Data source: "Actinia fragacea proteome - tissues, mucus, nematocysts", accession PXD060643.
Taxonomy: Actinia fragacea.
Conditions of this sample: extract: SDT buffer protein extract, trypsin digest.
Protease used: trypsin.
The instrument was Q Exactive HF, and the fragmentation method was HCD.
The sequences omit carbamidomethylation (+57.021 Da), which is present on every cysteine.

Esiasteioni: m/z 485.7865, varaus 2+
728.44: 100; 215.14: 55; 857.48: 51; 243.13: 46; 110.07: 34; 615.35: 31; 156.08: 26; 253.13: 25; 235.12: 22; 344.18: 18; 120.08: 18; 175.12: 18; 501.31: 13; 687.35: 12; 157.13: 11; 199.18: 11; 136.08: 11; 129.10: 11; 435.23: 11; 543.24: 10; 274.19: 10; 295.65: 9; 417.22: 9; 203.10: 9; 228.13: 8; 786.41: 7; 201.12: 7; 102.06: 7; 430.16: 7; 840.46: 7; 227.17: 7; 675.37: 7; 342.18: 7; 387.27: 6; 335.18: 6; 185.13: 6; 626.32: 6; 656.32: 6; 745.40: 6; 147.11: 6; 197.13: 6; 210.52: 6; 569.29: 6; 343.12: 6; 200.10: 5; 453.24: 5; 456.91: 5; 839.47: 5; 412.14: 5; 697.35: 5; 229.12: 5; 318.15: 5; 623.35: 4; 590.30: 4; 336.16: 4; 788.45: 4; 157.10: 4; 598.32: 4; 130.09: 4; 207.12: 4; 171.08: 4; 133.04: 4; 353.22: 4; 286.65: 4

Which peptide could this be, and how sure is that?
IELNNIVR
Probability: 99%

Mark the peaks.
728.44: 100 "y6"; 215.14: 55 "a2"; 857.48: 51 "y7"; 243.13: 46 "b2"; 110.07: 34 "unassigned"; 615.35: 31 "y5"; 156.08: 26 "unassigned"; 253.13: 25 "unassigned"; 235.12: 22 "unassigned"; 344.18: 18 "unassigned"; 120.08: 18 "unassigned"; 175.12: 18 "y1"; 501.31: 13 "y4"; 687.35: 12 "unassigned"; 157.13: 11 "unassigned"; 199.18: 11 "unassigned"; 136.08: 11 "unassigned"; 129.10: 11 "unassigned"; 435.23: 11 "unassigned"; 543.24: 10 "unassigned"; 274.19: 10 "y2"; 295.65: 9 "unassigned"; 417.22: 9 "unassigned"; 203.10: 9 "unassigned"; 228.13: 8 "internal LN"; 786.41: 7 "unassigned"; 201.12: 7 "unassigned"; 102.06: 7 "imm. E"; 430.16: 7 "unassigned"; 840.46: 7 "y7-NH3"; 227.17: 7 "unassigned"; 675.37: 7 "unassigned"; 342.18: 7 "internal LNN"; 387.27: 6 "y3"; 335.18: 6 "unassigned"; 185.13: 6 "unassigned"; 626.32: 6 "unassigned"; 656.32: 6 "unassigned"; 745.40: 6 "unassigned"; 147.11: 6 "unassigned"; 197.13: 6 "unassigned"; 210.52: 6 "unassigned"; 569.29: 6 "unassigned"; 343.12: 6 "unassigned"; 200.10: 5 "unassigned"; 453.24: 5 "unassigned"; 456.91: 5 "unassigned"; 839.47: 5 "y7-H2O"; 412.14: 5 "unassigned"; 697.35: 5 "unassigned"; 229.12: 5 "unassigned"; 318.15: 5 "unassigned"; 623.35: 4 "unassigned"; 590.30: 4 "unassigned"; 336.16: 4 "unassigned"; 788.45: 4 "unassigned"; 157.10: 4 "unassigned"; 598.32: 4 "y5-NH3"; 130.09: 4 "unassigned"; 207.12: 4 "unassigned"; 171.08: 4 "unassigned"; 133.04: 4 "unassigned"; 353.22: 4 "unassigned"; 286.65: 4 "unassigned"

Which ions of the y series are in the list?
y1, y2, y3, y4, y5, y6 and y7.

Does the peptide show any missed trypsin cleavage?
No.

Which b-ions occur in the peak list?
b2.

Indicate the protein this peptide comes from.
Uncharacterized protein LOC116301202 (LOC116301202, A0A6P8IGY1, Actinia tenebrosa), residues 184 to 191.